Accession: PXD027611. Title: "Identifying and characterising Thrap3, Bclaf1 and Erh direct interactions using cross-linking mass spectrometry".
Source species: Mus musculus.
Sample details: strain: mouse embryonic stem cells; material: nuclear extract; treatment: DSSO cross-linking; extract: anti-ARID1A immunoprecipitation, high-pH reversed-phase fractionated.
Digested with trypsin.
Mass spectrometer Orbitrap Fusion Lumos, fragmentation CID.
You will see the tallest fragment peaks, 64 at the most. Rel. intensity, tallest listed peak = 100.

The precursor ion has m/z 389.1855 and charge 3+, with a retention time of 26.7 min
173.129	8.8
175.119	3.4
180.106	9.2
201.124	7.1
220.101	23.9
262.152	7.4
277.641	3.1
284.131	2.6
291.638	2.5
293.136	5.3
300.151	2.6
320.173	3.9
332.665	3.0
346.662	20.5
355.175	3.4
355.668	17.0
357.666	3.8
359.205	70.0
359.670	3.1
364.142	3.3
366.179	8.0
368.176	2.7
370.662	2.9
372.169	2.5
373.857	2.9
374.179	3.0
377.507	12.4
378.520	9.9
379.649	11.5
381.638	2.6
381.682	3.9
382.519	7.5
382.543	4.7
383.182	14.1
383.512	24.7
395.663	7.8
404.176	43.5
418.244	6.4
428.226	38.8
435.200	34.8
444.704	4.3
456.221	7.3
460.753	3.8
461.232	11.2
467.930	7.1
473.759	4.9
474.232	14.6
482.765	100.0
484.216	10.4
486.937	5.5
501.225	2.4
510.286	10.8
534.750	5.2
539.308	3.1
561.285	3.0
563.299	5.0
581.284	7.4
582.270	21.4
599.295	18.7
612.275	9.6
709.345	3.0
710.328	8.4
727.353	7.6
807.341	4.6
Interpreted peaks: 175.119 = y1 +R | 262.152 = y2 +S | 359.205 = y3 +P | 180.106 = y3 2+ | 456.221 = y4 +N(-17.03) | 366.179 = y6 2+ +FQ | 320.173 = b2 +RY | 435.200 = b3 +D | 582.270 = b4 +F | 291.638 = b4 2+ | 710.328 = b5 +Q | 355.668 = b5 2+ | 807.341 = b6 +N(-17.03) | 404.176 = b6 2+ | 220.101 = y4-NH3 2+ | 284.131 = y5-NH3 2+ | 357.666 = y6-NH3 2+ | 346.662 = b5-H2O 2+ | 395.663 = b6-NH3 2+ | 383.182 = precursor-H2O 3+ | 383.512 = precursor-NH3 3+
Likeliest peptide: RYDFQN(-17.03)PSR
Conf.: probable
Runners-up: nothing close
Modifications: ammonia loss on N6
Chemical formula: C51H72N16O16
Theoretical neutral mass: 1164.5312 Da
Matched intensity: 47%
Bond coverage: 7 of 8
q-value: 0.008
Protein match: SWI/SNF complex subunit SMARCC2 (Smarcc2, Q6PDG5)
Location: 108-116
Taxon: Mus musculus
Measured neutral mass: 1164.535 Da